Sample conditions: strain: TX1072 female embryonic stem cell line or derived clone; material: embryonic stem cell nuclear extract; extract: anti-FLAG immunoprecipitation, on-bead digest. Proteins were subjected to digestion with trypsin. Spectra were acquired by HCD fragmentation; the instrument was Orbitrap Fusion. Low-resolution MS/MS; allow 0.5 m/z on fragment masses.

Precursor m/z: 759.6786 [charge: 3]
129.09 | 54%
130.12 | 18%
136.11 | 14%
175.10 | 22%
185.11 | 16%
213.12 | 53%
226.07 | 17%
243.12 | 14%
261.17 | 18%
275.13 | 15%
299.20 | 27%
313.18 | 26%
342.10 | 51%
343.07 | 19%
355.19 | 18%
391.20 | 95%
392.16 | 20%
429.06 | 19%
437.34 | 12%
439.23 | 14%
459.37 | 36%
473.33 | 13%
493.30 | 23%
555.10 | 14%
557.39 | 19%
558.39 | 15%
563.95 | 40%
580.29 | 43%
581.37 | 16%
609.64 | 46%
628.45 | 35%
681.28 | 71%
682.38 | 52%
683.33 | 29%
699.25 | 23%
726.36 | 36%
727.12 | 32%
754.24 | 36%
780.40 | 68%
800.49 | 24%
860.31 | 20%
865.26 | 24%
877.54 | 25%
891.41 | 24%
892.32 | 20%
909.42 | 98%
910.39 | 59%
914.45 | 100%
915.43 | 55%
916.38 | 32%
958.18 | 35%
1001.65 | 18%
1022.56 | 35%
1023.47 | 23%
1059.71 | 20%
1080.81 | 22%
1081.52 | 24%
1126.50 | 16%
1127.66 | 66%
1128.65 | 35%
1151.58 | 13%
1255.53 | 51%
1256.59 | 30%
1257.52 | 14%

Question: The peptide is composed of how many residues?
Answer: The peptide has 21 residues.

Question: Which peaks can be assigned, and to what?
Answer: y2 = 261.17, y4 = 493.30, y5 = 580.29, y6 = 681.28, y7 = 780.40, y8 = 909.42, y9 = 1022.56, y10 = 1151.58, b3 = 313.18, b5 = 557.39, b8 = 800.49, b9 = 914.45, b11 = 1126.50, b11 2+ = 563.95, b12 = 1255.53, b12 2+ = 628.45, y1-H2O = 129.09, y2-H2O = 243.12, y8-H2O = 891.41, b7-NH3 = 726.36, y5 13C = 581.37, y8 13C = 910.39, b9 13C = 915.43, y9 13C = 1023.47, b12 13C = 1256.59

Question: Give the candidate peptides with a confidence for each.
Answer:
1. KAIEDEGGNPDEIEVTSECNK (very high)

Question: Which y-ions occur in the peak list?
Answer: y2, y4, y5, y6, y7, y8, y9 and y10.

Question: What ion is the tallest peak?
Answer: m/z 914.45 is due to b9, that is, the first 9 residues (KAIEDEGGN), charge 1+.